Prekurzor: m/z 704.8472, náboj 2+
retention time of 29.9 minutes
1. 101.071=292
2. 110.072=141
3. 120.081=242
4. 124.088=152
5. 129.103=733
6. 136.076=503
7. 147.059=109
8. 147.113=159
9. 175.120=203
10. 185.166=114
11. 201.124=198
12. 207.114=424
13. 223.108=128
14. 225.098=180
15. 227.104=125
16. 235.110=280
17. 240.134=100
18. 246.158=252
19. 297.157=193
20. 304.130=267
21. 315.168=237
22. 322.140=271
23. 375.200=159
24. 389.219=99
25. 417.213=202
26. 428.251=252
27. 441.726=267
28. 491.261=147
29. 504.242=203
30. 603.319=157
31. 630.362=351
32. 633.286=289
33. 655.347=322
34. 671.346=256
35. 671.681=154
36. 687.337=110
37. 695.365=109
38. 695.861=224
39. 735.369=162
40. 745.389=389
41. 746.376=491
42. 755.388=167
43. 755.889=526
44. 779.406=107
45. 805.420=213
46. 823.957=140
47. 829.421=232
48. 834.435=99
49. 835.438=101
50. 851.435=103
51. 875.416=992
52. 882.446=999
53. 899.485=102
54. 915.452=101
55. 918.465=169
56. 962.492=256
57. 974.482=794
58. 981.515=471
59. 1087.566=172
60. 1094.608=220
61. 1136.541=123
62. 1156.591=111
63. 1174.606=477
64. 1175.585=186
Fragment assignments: 175.120 y1+, 375.200 y3+, 504.242 y4+, 633.286 y5+, 746.376 y6+, 875.416 y7+, 974.482 y8+, 1087.566 y9+, 1174.606 y10+, 235.110 b2+, 322.140 b3+, 1156.591 y10-H2O+, 304.130 b3-H2O+, 417.213 b4-H2O+, 207.114 a2+, 136.076 immonium Y
Suggested sequence: AYSLVEIEEAER (90%)
Modified residues: none
Chemical formula: C61H97N15O23
Theoretical neutral mass: 1407.6882 Da
Mass error: -5.9 ppm
Intensity explained: 35%
Cleavages seen: 9 of 11
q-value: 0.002
Source protein: Predicted nucleotide-binding protein, sugar kinase/HSP70/actin superfamily (SAMN02745219_03171, A0A1M6LKE8)
Neutral mass: 1407.680 Da

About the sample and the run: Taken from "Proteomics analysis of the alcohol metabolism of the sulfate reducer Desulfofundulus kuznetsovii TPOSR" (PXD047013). Sample origin: Desulfofundulus sp. TPOSR. Sample details: strain: TPOSR (DSM 110707); genome: GCF_011393055.1; material: cells; treatment: lactate (20 mM) as electron donor; time: mid-exponential phase. Protease: trypsin. The spectra come from Orbitrap Exploris 480, and fragmentation was by HCD.